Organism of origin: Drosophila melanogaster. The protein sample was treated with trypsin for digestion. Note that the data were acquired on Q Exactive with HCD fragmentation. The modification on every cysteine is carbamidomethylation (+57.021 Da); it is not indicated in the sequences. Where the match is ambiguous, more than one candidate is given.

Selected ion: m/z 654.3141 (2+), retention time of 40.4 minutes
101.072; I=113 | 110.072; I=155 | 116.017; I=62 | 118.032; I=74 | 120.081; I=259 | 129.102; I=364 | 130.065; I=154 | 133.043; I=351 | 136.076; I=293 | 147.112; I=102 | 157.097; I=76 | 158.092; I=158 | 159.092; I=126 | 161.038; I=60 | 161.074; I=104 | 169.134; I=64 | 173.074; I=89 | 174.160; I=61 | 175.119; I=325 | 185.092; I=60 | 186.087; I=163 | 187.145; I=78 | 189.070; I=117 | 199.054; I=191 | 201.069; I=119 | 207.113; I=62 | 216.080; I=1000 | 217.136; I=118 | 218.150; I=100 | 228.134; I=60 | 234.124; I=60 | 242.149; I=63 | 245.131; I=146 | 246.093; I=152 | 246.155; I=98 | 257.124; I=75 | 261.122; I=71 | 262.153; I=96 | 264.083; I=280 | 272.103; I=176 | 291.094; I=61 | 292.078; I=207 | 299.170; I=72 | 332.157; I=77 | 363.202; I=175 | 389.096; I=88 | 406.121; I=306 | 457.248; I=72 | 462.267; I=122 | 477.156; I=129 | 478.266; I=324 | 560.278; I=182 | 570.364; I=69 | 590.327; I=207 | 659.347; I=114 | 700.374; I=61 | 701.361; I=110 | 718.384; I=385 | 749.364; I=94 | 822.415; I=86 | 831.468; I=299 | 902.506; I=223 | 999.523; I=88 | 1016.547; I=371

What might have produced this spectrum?
CMNALQQVTSR [99%]

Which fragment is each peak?
ion	m/z
immonium Q	101.072
a1	133.043
y1-NH3	158.092
y1	175.119
y2	262.153
a2	264.083
b2	292.078
internal NAL	299.170
y3	363.202
b3-NH3	389.096
b3	406.121
y4	462.267
b4	477.156
y5	590.327
y6-H2O	700.374
y6-NH3	701.361
y6	718.384
y7	831.468
y8	902.506
y9-NH3	999.523
y9	1016.547

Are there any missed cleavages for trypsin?
Count: 0.

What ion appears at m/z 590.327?
For m/z 590.327, the assignment is y5: the last 5 residues (QVTSR), charge 1+.